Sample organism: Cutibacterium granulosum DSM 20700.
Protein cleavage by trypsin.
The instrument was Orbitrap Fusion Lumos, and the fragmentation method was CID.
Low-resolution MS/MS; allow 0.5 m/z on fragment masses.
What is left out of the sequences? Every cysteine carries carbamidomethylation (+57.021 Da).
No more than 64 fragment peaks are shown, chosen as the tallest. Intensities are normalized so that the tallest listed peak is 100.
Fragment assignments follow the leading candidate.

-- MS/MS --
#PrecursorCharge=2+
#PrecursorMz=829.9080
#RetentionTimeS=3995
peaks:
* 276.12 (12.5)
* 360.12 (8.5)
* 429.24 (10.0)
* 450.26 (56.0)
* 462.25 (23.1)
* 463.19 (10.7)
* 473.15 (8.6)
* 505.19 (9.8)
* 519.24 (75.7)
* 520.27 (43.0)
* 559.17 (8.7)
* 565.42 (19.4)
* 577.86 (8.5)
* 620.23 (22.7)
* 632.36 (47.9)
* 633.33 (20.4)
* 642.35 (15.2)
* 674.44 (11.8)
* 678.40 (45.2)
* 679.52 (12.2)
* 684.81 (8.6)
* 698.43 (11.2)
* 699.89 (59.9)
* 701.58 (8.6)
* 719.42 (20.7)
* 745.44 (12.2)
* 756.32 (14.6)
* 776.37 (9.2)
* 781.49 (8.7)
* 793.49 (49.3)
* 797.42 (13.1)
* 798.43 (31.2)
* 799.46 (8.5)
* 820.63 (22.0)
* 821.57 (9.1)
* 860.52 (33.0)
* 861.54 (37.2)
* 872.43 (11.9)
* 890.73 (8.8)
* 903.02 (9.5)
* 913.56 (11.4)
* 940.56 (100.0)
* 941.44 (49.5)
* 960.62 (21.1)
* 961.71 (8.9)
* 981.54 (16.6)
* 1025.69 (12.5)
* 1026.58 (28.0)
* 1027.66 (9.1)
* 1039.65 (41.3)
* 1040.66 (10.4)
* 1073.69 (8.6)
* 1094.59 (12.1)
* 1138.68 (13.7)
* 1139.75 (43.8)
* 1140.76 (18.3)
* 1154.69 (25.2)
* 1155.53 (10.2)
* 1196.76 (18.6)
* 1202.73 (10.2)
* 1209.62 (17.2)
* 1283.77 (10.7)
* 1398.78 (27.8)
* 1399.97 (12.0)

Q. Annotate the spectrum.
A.
  450.26 y3
  565.42 y4
  678.40 y5
  793.49 y6
  940.56 y7
  1039.65 y8
  1154.69 y9
  577.86 y9 2+
  1283.77 y10
  642.35 y10 2+
  1398.78 y11
  699.89 y11 2+
  505.19 b4
  620.23 b5
  719.42 b6
  981.54 b8
  1094.59 b9
  1209.62 b10
  679.52 y5 M+1
  941.44 y7 M+1
  1040.66 y8 M+1
  1155.53 y9 M+1
  1399.97 y11 M+1

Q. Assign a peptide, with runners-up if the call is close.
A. FLDEDVFDIDKFR 99%

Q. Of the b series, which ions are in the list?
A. b4, b5, b6, b8, b9 and b10.